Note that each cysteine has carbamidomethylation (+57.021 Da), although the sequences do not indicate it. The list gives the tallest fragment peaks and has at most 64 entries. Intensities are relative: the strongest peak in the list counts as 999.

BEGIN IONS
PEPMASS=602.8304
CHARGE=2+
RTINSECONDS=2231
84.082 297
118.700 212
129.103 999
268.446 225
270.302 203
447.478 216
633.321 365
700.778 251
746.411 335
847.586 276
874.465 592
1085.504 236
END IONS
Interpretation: TTKQITEIDR - 0.90
Mods: none
Chemical formula: C50H89N15O19
Calculated mass: 1203.6459 Da
Precursor error: +0.3 ppm
Share of listed intensity explained: 38%
Bond coverage: 3 of 9
From protein: Uncharacterized protein (LtaPh_2719700, A0A640KKQ5)
Residues: 1069-1078
Species: Leishmania tarentolae
Neutral mass: 1203.646 Da
Order taken from the database: T1-K3, T6-R10
Annotated peaks:
- 874.465: y7
- 633.321: y5
- 746.411: y6
- 84.082: K-NH3 immonium

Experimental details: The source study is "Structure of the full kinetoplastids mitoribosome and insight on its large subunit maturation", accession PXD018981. The study covers Leishmania tarentolae and Trypanosoma cruzi cruzi. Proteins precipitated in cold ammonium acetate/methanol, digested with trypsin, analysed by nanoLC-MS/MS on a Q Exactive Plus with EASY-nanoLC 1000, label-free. For digestion, trypsin was used.